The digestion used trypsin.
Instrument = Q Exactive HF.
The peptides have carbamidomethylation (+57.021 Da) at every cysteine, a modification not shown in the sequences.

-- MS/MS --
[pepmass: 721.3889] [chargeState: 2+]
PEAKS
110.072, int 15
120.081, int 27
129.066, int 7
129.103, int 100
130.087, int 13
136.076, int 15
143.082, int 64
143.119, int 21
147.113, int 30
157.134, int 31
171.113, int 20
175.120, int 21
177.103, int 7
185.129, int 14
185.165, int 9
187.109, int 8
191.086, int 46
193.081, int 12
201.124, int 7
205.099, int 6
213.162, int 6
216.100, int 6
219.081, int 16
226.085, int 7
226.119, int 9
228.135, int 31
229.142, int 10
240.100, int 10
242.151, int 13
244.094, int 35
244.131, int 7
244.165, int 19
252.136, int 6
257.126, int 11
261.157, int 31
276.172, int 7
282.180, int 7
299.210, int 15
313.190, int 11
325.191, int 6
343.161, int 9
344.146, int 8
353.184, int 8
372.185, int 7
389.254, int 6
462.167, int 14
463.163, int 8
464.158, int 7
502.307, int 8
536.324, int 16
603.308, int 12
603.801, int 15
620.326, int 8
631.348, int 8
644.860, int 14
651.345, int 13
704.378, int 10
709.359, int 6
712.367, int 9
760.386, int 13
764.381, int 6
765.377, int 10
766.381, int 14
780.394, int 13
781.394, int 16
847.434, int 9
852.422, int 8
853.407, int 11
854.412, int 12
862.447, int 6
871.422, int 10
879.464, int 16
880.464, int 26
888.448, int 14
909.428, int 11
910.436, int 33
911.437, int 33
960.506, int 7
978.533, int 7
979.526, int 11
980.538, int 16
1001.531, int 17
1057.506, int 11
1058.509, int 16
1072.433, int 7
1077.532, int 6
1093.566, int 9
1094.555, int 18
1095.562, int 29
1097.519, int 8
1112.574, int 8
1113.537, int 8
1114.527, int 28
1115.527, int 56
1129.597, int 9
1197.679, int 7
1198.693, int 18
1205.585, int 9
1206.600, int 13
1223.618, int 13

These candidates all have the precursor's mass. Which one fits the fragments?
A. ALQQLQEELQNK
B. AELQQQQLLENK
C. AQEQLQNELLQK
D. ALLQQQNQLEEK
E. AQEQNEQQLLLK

A.

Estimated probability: 99%
Ion assignments:
129.10 y1-H2O
130.09 y1-NH3
147.11 y1
157.13 a2
185.13 b2
244.13 y2-NH3
261.16 y2
313.19 b3
502.31 y4
536.32 b5-H2O
620.33 y10-H2O(2+)
631.35 y5
760.39 y6
871.42 y7-NH3
888.45 y7
1001.53 y8
1112.57 y9-NH3
1129.60 y9